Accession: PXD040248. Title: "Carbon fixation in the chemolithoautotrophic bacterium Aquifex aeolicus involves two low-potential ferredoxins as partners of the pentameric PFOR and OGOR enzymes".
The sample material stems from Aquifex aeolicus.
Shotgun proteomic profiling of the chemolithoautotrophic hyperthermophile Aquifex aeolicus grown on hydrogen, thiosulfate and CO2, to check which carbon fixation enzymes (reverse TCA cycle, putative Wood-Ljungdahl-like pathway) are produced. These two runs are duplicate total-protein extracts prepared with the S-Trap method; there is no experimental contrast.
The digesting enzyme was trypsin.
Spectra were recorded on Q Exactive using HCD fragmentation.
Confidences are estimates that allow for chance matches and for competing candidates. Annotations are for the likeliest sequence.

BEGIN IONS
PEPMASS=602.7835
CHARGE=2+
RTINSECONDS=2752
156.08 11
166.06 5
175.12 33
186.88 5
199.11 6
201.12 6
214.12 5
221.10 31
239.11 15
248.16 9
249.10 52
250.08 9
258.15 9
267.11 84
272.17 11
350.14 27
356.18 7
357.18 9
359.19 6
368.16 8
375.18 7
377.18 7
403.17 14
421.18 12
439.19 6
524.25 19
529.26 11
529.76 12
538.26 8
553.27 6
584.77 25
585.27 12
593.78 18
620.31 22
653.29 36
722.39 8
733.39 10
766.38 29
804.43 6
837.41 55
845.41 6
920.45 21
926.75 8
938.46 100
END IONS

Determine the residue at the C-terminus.
R = arginine.

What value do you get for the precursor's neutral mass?
With 1.00728 as the proton mass, (m/z − 1.00728) × 2 = 1203.552 Da.

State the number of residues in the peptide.
Residues: 10.

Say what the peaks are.
m/z 175.12: y_1
m/z 377.18: y_3
m/z 524.25: y_4
m/z 653.29: y_5
m/z 766.38: y_6
m/z 837.41: y_7
m/z 938.46: y_8
m/z 538.26: y_9^2
m/z 267.11: b_2
m/z 368.16: b_3
m/z 439.19: b_4
m/z 375.18: y_6-17^2
m/z 920.45: y_8-18
m/z 529.26: y_9-18^2
m/z 249.10: b_2-18
m/z 350.14: b_3-18
m/z 421.18: b_4-18
m/z 239.11: a_2
m/z 593.78: p-18^2
m/z 529.76: y_9-18^2 iso1

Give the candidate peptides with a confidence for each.
EHTALEFSDR
Estimated probability: 99%

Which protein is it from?
Aminotransferase (AspC family) (aspC3, O66737), residues 204 to 213.

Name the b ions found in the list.
b2, b3 and b4.

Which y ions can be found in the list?
y1, y3, y4, y5, y6, y7, y8 and y9.